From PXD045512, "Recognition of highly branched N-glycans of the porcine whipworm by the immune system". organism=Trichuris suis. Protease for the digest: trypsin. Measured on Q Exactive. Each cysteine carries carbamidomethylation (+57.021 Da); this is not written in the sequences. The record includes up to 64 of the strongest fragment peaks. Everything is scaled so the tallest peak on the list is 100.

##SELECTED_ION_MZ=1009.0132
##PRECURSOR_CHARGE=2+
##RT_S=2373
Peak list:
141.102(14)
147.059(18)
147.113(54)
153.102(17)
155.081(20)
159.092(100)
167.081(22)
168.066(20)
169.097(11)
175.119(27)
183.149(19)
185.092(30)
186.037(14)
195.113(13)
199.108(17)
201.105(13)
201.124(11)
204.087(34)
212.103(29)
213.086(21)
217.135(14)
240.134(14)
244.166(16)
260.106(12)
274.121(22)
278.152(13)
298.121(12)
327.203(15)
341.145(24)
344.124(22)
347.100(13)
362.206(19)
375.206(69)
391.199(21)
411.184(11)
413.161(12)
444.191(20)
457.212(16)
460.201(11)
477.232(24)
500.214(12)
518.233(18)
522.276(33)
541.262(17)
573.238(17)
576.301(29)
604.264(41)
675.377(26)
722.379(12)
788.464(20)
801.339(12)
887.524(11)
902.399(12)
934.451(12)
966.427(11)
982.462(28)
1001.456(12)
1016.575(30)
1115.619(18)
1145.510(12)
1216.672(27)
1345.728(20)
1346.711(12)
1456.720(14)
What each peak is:
- y1 +K, 147.11
- y3 +NT, 362.21
- y4 +D, 477.23
- y5 +V, 576.30
- y6 +V, 675.38
- y7 +L, 788.46
- y8 +V, 887.52
- y9 +E, 1016.58
- y10 +V, 1115.62
- y11 +T, 1216.67
- y12 +E, 1345.73
- b7, 801.34
- b8 +T, 902.40
- b9 +V, 1001.46
- y4-NH3, 460.20
- a2, 201.12
- int PSMQ, 444.19
- int PSMQE, 573.24
Interpretation: LDPSMQETVEVLVVDNTK (confident)
Mods: none
Cleavages seen: 11 of 17
Precursor neutral mass: 2016.012 Da
Residues whose order the peaks leave open: L1-Q6, N16-T17